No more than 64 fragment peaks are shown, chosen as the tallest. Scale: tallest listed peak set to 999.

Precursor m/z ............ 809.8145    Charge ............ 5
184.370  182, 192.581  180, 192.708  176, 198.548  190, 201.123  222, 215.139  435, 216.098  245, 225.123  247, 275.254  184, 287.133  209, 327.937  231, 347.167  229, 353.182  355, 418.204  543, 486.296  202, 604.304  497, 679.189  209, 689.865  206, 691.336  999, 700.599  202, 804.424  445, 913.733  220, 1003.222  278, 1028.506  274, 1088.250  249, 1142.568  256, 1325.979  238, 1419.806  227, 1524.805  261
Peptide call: ELQTNALSTISLLTHTANTMEQQHHGTIAVISSVAGDR (toss-up)
Labelled peaks:
201.123	internal LS
215.139	a2
216.098	internal TN
225.123	b2-H2O
287.133	internal TNA
347.167	y3
353.182	b3-H2O
418.204	y4
604.304	y6
691.336	y7
804.424	y8

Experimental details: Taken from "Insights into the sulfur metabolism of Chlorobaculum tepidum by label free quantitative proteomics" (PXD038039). The origin of the sample is Chlorobaculum tepidum TLS. The sample: material: whole cell lysate; time: 40 hours post incubation. Digestion protease: trypsin. Dissociation method: HCD.